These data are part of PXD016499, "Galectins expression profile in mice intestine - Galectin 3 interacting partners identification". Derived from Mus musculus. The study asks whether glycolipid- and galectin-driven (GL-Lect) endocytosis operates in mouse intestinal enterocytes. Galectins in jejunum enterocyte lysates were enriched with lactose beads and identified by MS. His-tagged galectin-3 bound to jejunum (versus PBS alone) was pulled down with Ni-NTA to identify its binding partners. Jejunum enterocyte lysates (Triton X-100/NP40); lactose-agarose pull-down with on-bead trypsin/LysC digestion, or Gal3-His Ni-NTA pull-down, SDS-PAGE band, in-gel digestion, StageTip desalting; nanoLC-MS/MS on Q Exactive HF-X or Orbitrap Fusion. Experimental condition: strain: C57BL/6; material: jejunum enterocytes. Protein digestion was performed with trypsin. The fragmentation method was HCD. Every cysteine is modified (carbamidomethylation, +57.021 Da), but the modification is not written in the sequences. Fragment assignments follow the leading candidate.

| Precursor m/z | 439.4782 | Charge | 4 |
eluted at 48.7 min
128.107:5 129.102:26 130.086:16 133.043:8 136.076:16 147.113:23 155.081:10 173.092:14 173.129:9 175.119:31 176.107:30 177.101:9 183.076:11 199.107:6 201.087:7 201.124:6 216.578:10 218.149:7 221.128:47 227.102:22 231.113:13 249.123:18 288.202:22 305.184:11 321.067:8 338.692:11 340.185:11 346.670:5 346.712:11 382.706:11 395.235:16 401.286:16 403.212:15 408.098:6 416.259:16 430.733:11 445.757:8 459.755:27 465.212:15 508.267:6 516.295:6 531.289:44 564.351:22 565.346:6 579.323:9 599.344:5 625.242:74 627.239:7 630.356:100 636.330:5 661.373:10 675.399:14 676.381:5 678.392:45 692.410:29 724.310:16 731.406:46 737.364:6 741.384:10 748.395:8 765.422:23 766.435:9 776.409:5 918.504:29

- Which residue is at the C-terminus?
  Lysine [K].

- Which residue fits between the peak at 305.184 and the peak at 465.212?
  They sit 160.028 apart, and that matches cysteine (C) with carbamidomethylation (residue mass 160.031).

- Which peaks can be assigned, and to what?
  147.113	y1 +K
218.149	y2 +A
305.184	y3 +S
465.212	y4 +C
625.242	y5 +C
724.310	y6 +V
579.323	b5
692.410	b6 +L
395.235	b7++ +P
918.504	b8 +E
459.755	b8++
516.295	b9++ +L
129.102	y1-H2O
130.086	y1-NH3
201.124	y2-NH3
636.330	y11-H2O++
340.185	internal LPE
408.098	internal CCS
133.043	Imm-C(cam)

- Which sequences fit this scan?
  KAHEILPELVCCSAK
ID confidence: 0.99
Could also be: none found

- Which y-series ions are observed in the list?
  y1, y2, y3, y4, y5 and y6.

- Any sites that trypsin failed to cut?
  1 left uncut: after K1.

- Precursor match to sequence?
  The computed m/z is 439.4787; the error is therefore -1.0 ppm.